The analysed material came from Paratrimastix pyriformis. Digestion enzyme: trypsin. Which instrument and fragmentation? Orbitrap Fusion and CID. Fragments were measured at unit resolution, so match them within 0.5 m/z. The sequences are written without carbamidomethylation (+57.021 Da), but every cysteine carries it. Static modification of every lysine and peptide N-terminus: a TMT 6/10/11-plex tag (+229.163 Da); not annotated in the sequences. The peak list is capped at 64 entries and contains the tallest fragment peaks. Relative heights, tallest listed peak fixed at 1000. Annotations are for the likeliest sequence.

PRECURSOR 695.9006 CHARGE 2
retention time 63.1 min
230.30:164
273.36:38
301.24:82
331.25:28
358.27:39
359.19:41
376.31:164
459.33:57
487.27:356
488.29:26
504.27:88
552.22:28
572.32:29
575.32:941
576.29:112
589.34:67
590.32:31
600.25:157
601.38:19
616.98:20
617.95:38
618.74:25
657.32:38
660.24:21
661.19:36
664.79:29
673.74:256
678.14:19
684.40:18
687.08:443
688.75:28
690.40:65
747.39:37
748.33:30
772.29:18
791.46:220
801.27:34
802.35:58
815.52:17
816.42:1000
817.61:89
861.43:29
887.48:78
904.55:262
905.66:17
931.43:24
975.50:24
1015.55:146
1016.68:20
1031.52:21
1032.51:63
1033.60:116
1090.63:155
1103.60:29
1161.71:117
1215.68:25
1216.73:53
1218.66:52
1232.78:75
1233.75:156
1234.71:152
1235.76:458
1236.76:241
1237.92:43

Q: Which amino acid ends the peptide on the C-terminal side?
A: That is lysine (K).

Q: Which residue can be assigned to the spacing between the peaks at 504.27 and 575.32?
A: The gap equals 71.05 and corresponds to alanine (A), which has a residue mass of 71.04.

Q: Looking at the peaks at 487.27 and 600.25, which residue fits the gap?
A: Difference 112.98, in line with leucine or isoleucine (L/I) (residue mass 113.08).

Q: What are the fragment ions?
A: 376.31 -> y1, 504.27 -> y2, 575.32 -> y3, 690.40 -> y4, 791.46 -> y5, 904.55 -> y6, 1033.60 -> y7, 1090.63 -> y8, 301.24 -> b1, 487.27 -> b3, 600.25 -> b4, 816.42 -> b6, 1015.55 -> b8, 359.19 -> y1-NH3, 273.36 -> a1, 459.33 -> a3, 687.08 -> precursor-H2O^2+, 488.29 -> b3 isotope, 576.29 -> y3 isotope, 601.38 -> b4 isotope, 817.61 -> b6 isotope, 905.66 -> y6 isotope, 1016.68 -> b8 isotope

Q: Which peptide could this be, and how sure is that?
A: AGELTDAQK
Probability: 99%

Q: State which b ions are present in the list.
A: b1, b3, b4, b6 and b8.

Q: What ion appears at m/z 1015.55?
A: m/z 1015.55 is labelled b8, which refers to the first 8 residues (AGELTDAQ), charge 1+.

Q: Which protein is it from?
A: DnaJ subfamily A member 2 (PAPYR_431, A0ABQ8UVP4), residues 349 to 357.